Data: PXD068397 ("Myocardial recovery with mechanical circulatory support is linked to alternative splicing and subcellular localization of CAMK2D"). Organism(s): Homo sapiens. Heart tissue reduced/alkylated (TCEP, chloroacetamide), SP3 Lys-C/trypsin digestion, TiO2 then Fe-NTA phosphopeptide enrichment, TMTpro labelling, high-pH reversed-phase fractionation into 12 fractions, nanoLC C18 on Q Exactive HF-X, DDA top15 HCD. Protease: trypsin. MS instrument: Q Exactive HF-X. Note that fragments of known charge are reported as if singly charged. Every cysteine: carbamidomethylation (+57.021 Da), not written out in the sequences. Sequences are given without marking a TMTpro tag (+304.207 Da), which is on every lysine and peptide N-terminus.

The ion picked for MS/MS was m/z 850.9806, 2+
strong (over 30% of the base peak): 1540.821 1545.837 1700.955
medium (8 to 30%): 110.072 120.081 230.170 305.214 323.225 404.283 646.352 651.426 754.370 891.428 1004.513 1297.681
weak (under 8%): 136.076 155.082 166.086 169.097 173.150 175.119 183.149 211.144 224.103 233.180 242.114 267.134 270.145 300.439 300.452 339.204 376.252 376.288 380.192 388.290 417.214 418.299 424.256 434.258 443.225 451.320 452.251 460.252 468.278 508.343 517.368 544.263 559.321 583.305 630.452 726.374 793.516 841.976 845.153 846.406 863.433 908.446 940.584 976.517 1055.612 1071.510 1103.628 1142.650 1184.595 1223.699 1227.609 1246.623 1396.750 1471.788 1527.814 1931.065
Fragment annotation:
* 175.119 = y1
* 460.252 = y4
* 559.321 = y5
* 646.352 = y6
* 908.446 = y8
* 1071.510 = y9
* 1184.595 = y10
* 1297.681 = y11
* 404.283 = b1
* 517.368 = b2
* 630.452 = b3
* 793.516 = b4
* 940.584 = b5
* 1055.612 = b6
* 1142.650 = b7
* 443.225 = y4-17
* 891.428 = y8-17
* 1223.699 = b8-18
* 376.288 = a1
* 841.976 = p-18(2+)
* 1700.955 = p
* 120.081 = imm F
* 136.076 = imm Y
* 305.214 = cleaved tag
Assignment: VLLYFDSVPTSR - near certain
PTMs: only the fixed ones | Theoretical neutral mass: 1699.9470 Da | Error: -0.2 ppm | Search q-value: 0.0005 | Peptide ends: one end was not made by the enzyme | Order not fixed by the main ion series: P9-S11